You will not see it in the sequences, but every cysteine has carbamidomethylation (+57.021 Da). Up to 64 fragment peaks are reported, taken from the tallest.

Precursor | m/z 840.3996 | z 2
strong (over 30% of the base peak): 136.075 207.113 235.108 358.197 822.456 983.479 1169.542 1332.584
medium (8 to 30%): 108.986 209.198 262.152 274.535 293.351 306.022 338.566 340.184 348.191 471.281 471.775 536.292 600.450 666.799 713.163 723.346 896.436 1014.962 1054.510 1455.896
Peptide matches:
1. YALYDASFETKESR (99%)
Modifications: none
Elemental formula: C75H110N18O26
Mass error: +0.5 ppm
From protein: Destrin (DSTN, P60981)
Species: Homo sapiens
Precursor neutral mass: 1678.785 Da
Ion assignments: 136.075 Imm-Y; 207.113 a2; 235.108 b2; 262.152 y2; 348.191 b3; 666.799 y11^2+; 723.346 y12^2+; 896.436 y7; 983.479 y8; 1054.510 y9; 1169.542 y10; 1332.584 y11

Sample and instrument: Sample from Homo sapiens. Sample conditions: run type: fraction series; material: kidney cortex biopsy, pooled; fraction: gel slice 21. The peptides result from digestion with trypsin. Tandem mass spectra were obtained on Q Exactive HF.